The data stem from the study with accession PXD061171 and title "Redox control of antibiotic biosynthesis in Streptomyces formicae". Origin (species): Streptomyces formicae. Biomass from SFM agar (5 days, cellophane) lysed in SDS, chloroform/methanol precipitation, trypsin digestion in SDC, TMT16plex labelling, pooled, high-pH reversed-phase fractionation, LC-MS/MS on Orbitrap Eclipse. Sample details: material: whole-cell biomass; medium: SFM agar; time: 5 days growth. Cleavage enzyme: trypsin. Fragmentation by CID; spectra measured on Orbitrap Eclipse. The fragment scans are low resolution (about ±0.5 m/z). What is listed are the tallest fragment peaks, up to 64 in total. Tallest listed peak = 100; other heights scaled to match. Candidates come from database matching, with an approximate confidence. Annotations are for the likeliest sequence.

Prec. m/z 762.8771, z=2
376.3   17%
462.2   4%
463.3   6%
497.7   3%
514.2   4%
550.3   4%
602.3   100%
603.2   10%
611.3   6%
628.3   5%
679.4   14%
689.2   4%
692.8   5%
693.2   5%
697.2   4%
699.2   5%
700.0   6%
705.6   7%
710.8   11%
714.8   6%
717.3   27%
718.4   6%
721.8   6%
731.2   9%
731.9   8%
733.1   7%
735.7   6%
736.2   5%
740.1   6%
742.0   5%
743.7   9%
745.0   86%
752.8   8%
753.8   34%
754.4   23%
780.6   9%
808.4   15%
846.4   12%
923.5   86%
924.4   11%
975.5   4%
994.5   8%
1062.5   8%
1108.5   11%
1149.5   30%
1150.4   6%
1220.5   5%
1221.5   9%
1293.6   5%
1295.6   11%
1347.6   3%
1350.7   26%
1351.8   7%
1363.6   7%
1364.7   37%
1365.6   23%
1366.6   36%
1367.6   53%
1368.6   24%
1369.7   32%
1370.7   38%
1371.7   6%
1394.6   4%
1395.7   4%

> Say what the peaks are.
| m/z | ion |
|---|---|
| 376.3 | b1 |
| 463.3 | b2 |
| 550.3 | b3 |
| 602.3 | y5 |
| 603.2 | y5 iso1 |
| 679.4 | b4 |
| 717.3 | y6 |
| 718.4 | y6 iso1 |
| 753.8 | precursor-H2O²⁺ |
| 808.4 | b5 |
| 846.4 | y7 |
| 923.5 | b6 |
| 924.4 | b6 iso1 |
| 975.5 | y8 |
| 994.5 | b7 |
| 1062.5 | y9 |
| 1108.5 | b8 |
| 1149.5 | y10 |
| 1150.4 | y10 iso1 |
| 1221.5 | b9 |
| 1350.7 | b10 |
| 1351.8 | b10 iso1 |

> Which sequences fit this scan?
[TMTpro]-ASSEEDANLER, 0.99

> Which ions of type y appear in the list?
y5, y6, y7, y8, y9 and y10.

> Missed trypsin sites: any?
No missed sites.

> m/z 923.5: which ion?
The peak at m/z 923.5 is b6: the first 6 residues (ASSEED), charge 1+.

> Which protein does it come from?
Membrane transport protein (KY5_2374, A0A291Q711), residues 472 to 482.